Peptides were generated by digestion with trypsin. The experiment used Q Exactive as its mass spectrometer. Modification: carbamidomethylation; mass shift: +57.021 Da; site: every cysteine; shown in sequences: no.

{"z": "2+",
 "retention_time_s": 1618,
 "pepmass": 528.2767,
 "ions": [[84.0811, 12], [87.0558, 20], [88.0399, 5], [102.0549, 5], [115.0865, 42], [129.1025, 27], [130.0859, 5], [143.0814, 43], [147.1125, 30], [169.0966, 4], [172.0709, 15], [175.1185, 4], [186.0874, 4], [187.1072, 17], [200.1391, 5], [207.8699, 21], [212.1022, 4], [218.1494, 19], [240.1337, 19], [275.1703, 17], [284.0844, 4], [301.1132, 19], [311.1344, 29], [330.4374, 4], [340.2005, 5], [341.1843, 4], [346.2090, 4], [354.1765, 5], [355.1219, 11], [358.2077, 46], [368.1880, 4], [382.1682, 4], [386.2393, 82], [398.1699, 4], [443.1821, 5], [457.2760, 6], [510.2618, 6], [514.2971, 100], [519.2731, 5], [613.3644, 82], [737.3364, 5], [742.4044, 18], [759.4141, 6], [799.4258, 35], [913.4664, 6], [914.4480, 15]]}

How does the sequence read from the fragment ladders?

From precursor m/z 528.2767 and charge 2+, the neutral mass comes to 1054.539 Da.

y series (read from the C-terminus; start 19.018, water plus a proton):
y1 147.1125: +128.0947 = K
y2 218.1494: +71.0369 = A
y4 386.2393: +168.0899 = possibly A + P (order not shown)
y5 457.2760: +71.0367 = A
y6 514.2971: +57.0211 = G
y7 613.3644: +99.0673 = V
y8 742.4044: +129.0400 = E
y9 799.4258: +57.0214 = G
y10 913.4664: +114.0406 = N
Going from the last y ion to the whole peptide (MH+): 142.08 = a gap consistent with A + A

b series (read from the N-terminus; start 1.007, a proton):
b2 143.0814: +142.0741 = a gap consistent with A + A
b? 443.1821: +300.1007 = an unassigned stretch

Sequence with mass gaps: (142.0741 Da)NGEVGA(168.0899 Da)AK.

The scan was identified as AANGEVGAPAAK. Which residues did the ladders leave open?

- AA: calculated 142.074, observed 142.0741
- PA: calculated 168.090, observed 168.0899
Calculated mass 1054.541 Da; observed 1054.539 Da.

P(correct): 99%
Peak annotations: 147.11 (y1), 218.15 (y2), 386.24 (y4), 457.28 (y5), 514.30 (y6), 613.36 (y7), 742.40 (y8), 799.43 (y9), 913.47 (y10), 143.08 (b2), 443.18 (b5), 129.10 (y1-H2O), 130.09 (y1-NH3), 200.14 (y2-H2O), 115.09 (a2), 519.27 (prec-H2O²⁺), 169.10 (internal AP), 172.07 (internal NG), 186.09 (internal AN), 240.13 (internal APA), 301.11 (internal NGE), 84.08 (immonium K-NH3), 87.06 (immonium N), 102.05 (immonium E)